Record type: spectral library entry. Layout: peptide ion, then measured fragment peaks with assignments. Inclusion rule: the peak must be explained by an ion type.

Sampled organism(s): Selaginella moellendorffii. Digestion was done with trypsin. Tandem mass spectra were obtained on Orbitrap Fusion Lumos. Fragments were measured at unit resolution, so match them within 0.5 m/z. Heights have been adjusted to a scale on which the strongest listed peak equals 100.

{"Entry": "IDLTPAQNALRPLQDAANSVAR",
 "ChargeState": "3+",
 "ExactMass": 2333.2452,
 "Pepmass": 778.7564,
 "mz": [443.3, 631.6, 766.8, 798.6, 946.9, 997.1],
 "intensity": [5, 12, 9, 2, 100, 8],
 "label": ["b4", "y18+++", "b14++", "y15++", "y18++", "y19++"]}
Estimated probability: 0.99

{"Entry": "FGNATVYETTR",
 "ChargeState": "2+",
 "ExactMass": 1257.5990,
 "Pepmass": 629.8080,
 "mz": [319.2, 362.3, 390.3, 473.4, 506.4, 572.5, 590.5, 621.1, 669.5, 670.4, 736.5, 753.5, 768.5, 769.6, 869.7, 870.7, 940.7],
 "intensity": [5, 5, 8, 8, 18, 15, 18, 100, 44, 14, 5, 5, 23, 9, 52, 18, 6],
 "label": ["b3", "a4", "b4", "b5-H2O", "y4", "b6-H2O", "b6", "parent-H2O++", "y5", "y5 isotope", "b7-NH3", "b7", "y6", "y6 isotope", "y7", "y7 isotope", "y8"]}
Estimated probability: 0.99

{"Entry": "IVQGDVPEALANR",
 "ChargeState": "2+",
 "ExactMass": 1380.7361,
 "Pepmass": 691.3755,
 "mz": [341.4, 473.4, 513.5, 544.6, 576.4, 584.5, 585.6, 612.5, 613.5, 655.5, 673.6, 674.5, 682.8, 770.6, 771.6, 869.7, 870.7, 891.7, 909.8, 984.8, 1022.8, 1041.8, 1042.7, 1093.8, 1169.8, 1170.9],
 "intensity": [5, 4, 6, 5, 12, 5, 67, 41, 10, 4, 22, 5, 48, 100, 35, 11, 4, 4, 4, 9, 9, 35, 12, 5, 7, 4],
 "label": ["b3", "y4", "b5", "y5", "y11-H2O++", "a6", "y11++", "b6", "b6 isotope", "y6-H2O", "y6", "y6 isotope", "parent-H2O++", "y7", "y7 isotope", "y8", "y8 isotope", "b9-H2O", "b9", "y9", "b10", "y10", "y10 isotope", "b11", "y11", "y11 isotope"]}
Estimated probability: 0.99